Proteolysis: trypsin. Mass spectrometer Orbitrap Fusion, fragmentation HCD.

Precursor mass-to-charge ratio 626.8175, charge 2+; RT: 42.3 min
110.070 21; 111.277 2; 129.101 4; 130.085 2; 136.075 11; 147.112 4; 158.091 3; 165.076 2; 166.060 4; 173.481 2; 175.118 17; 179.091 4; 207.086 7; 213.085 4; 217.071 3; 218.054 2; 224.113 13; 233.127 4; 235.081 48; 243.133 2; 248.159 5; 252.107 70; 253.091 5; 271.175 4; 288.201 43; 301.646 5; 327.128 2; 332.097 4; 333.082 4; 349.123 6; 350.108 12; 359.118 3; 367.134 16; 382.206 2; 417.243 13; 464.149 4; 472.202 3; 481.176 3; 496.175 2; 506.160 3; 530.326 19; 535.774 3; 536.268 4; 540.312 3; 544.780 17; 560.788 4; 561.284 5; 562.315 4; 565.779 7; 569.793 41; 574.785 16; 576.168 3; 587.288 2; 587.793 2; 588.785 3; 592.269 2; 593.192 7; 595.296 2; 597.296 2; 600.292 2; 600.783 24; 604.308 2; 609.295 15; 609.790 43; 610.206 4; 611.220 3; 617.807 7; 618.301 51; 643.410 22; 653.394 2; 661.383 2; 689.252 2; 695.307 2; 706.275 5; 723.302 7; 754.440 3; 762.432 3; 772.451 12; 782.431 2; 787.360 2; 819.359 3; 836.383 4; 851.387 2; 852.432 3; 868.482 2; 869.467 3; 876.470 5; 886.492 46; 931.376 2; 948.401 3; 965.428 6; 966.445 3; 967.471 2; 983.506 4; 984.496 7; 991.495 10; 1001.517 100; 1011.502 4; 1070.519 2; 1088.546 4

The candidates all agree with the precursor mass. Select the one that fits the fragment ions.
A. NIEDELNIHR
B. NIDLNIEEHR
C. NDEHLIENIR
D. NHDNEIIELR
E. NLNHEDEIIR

Option D. Matched b and y ions: 3 for A, 2 for B, 7 for C, 15 for D and 6 for E.

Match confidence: 99%
Fragment assignments: 175.118: y1, 288.201: y2, 417.243: y3, 530.326: y4, 643.410: y5, 772.451: y6, 886.492: y7, 1001.517: y8, 569.793: y9 2+, 252.107: b2, 367.134: b3, 481.176: b4, 723.302: b6, 836.383: b7, 965.428: b8, 158.091: y1-NH3, 271.175: y2-NH3, 754.440: y6-H2O, 868.482: y7-H2O, 869.467: y7-NH3, 983.506: y8-H2O, 984.496: y8-NH3, 560.788: y9-H2O 2+, 561.284: y9-NH3 2+, 235.081: b2-NH3, 349.123: b3-H2O, 350.108: b3-NH3, 464.149: b4-NH3, 593.192: b5-NH3, 706.275: b6-NH3, 819.359: b7-NH3, 948.401: b8-NH3, 224.113: a2, 695.307: a6, 617.807: prec-H2O 2+, 618.301: prec-NH3 2+, 243.133: int. EI, 253.091: int. HD, 359.118: int. DNE, 472.202: int. DNEI, 496.175: int. HDNE, 110.070: imm(H)